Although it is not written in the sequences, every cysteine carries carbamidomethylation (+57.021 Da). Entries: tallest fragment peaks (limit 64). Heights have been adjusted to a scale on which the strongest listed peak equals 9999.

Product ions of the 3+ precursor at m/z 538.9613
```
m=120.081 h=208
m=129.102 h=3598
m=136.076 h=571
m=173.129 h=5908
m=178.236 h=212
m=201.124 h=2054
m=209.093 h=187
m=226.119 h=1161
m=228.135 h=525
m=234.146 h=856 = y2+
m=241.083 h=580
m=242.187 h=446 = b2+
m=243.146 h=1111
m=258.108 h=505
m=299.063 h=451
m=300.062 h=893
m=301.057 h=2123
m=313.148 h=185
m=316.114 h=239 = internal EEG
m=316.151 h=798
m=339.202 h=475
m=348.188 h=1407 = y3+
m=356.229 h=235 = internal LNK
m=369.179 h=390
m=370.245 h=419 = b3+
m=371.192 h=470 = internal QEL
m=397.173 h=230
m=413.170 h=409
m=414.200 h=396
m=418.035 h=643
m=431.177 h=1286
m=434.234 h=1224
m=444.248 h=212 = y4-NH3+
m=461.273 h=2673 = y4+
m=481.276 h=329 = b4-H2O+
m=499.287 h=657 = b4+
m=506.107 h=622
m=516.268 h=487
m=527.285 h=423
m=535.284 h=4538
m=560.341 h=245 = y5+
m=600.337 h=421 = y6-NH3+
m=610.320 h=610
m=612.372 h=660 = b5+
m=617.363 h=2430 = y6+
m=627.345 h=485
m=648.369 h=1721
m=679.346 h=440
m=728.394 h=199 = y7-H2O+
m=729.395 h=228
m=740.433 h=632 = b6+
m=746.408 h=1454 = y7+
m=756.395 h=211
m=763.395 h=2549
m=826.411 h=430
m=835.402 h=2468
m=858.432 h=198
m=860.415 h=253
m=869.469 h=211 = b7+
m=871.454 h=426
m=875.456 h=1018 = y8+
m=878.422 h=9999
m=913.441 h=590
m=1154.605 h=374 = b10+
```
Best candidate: IKQELQEEGVLNKS 0.99
Molecular formula: C69H119N19O25
Mass error: -0.2 ppm
Backbone bonds with an ion: 11 of 13
From protein: Uncharacterized protein LOC113504432 (LOC113504432, A0A7E5WQ88)
Residues whose order the peaks leave open: I1-K2, K13-S14

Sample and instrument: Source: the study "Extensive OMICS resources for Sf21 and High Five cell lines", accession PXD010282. Species listed for the study: Spodoptera frugiperda and Trichoplusia ni. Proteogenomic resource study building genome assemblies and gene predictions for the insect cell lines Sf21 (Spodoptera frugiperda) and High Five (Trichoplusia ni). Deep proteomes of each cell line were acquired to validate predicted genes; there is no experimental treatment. Enzyme: trypsin. Where isotope peaks gave a fragment's charge, it was converted to its singly charged m/z.